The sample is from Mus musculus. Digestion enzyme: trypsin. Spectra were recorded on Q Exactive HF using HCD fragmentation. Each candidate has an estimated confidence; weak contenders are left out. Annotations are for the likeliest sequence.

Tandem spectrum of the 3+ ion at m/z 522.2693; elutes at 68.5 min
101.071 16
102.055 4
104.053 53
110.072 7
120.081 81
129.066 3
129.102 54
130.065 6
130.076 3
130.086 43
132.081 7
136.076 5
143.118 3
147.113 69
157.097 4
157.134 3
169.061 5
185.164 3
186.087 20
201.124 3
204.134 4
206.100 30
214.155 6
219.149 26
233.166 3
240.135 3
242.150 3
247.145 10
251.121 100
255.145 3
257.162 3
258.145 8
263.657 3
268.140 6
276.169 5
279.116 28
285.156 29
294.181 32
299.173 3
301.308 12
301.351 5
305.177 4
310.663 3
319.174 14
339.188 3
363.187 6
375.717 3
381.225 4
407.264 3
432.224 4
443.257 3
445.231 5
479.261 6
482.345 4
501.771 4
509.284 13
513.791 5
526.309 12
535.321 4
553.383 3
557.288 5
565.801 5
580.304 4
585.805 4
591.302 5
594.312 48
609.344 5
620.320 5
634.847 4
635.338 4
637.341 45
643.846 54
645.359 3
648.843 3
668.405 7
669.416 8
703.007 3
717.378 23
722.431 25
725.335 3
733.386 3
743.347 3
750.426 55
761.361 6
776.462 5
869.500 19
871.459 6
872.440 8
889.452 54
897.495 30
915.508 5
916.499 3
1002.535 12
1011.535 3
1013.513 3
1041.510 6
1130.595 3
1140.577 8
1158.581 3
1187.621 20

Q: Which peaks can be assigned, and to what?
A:
m/z 147.113: y1
m/z 363.187: y3
m/z 889.452: y7
m/z 445.231: y7²⁺
m/z 1002.535: y8
m/z 501.771: y8²⁺
m/z 1130.595: y9
m/z 565.801: y9²⁺
m/z 1187.621: y10
m/z 594.312: y10²⁺
m/z 643.846: y11²⁺
m/z 717.378: y12²⁺
m/z 279.116: b2
m/z 129.102: y1-H2O
m/z 130.086: y1-NH3
m/z 258.145: y2-H2O
m/z 130.065: y2-NH3²⁺
m/z 557.288: y9-NH3²⁺
m/z 634.847: y11-H2O²⁺
m/z 635.338: y11-NH3²⁺
m/z 251.121: a2
m/z 157.097: internal-VG
m/z 186.087: internal-GQ
m/z 214.155: internal-QI-CO
m/z 219.149: internal-FV-CO
m/z 242.150: internal-QI
m/z 247.145: internal-FV
m/z 285.156: internal-VGQ
m/z 299.173: internal-GQI
m/z 432.224: internal-FVGQ
m/z 743.347: internal-PRSWSE
m/z 101.071: Q immonium
m/z 102.055: E immonium
m/z 104.053: M immonium
m/z 120.081: F immonium

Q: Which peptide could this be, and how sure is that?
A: MFVGQIPRSWSEK
Posterior probability: 99%

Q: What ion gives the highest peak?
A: m/z 251.121 corresponds to a2, i.e. the first 2 residues (MF), charge 1+, minus CO.